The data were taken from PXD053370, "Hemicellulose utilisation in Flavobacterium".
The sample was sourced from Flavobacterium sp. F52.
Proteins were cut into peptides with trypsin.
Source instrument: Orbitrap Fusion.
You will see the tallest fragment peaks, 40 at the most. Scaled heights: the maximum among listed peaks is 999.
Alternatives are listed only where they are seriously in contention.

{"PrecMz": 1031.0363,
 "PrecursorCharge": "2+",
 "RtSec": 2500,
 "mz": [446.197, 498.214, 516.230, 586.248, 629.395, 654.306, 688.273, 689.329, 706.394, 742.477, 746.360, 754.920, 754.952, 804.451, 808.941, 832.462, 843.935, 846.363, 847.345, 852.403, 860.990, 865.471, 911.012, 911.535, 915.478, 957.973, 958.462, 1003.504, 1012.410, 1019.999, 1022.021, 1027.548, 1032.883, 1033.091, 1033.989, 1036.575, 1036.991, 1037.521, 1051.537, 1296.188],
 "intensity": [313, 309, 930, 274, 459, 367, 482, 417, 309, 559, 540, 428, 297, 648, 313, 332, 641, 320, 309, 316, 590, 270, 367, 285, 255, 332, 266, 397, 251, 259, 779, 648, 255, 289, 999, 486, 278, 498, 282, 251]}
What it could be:
* TN(+0.98)DLAGDGTTTATVLAQAIVK, high
Modified residues: deamidation on N2
Monoisotopic mass: 2060.0637 Da
Matched intensity: 23%
Neutral mass: 2060.058 Da
Assignments: 516.230 = b5; 1022.021 = p-H2O++; 742.477 = y7; 688.273 = b7; 629.395 = y6; 808.941 = y17++; 498.214 = b5-H2O